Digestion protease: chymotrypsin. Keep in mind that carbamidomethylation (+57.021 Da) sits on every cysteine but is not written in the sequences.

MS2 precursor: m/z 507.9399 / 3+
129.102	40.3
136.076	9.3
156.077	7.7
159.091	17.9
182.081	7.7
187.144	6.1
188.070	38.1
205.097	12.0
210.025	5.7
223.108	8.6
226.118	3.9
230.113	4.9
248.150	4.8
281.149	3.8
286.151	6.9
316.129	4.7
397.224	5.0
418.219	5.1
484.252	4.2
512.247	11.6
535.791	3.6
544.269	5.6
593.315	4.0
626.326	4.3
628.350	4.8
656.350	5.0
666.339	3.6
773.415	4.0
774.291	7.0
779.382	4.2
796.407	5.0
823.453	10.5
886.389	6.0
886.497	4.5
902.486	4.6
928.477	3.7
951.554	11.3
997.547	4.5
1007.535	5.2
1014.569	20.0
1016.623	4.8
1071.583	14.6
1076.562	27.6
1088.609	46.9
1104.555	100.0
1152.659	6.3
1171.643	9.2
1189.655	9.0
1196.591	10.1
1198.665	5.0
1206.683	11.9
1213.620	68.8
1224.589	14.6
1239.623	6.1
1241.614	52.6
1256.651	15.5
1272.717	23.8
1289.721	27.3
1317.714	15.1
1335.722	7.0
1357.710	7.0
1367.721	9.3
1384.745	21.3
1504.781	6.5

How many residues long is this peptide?
12 residues.

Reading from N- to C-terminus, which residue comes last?
W, tryptophan.

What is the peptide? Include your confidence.
HKAIRRNPDTQW
Confidence: 0.99
Alternative assignments: none found

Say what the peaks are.
205.097 y1
593.315 y9^2
1256.651 y10
1384.745 y11
1088.609 b9
1189.655 b10
1317.714 b11
316.129 y2-NH3
1239.623 y10-NH3
1367.721 y11-NH3
248.150 b2-H2O
1071.583 b9-NH3
1171.643 b10-H2O
1289.721 a11
159.091 imm(W)

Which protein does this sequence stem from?
Large ribosomal subunit protein eL15 (rpl-15, P91374), residues 139 to 150.